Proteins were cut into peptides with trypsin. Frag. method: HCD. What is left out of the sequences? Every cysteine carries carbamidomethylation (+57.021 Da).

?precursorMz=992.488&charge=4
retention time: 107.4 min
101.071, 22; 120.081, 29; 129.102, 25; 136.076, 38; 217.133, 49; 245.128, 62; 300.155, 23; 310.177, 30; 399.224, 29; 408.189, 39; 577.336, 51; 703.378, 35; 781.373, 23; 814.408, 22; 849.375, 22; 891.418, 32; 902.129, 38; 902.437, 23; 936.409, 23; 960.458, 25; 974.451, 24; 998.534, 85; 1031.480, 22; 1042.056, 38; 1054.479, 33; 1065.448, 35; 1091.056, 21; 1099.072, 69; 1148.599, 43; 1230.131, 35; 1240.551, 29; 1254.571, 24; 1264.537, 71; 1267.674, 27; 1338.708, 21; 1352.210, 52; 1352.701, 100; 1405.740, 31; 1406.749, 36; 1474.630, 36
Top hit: YPTAGSSANSEAQPFYVNSPYGINLAHNGNLVNTASLK
Conf.: fairly confident, 90%
Modifications: none
Calculated mass: 3965.9184 Da
Backbone bonds with an ion: 11 of 37
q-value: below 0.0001
Measured neutral mass: 3965.923 Da
Assignments:
ion	m/z
y25^2 isotope	1352.701
y19^2	998.534
b13	1264.537
y21^2	1099.072
y25^2	1352.210
y22^2	1148.599
internal PFY	408.189
imm. Y	136.076
y20^2	1042.056
y23^2	1230.131
b11	1065.448
imm. F	120.081
y12	1267.674
y1-18	129.102
b10	936.409
b9	849.375
imm. Q	101.071
y13	1338.708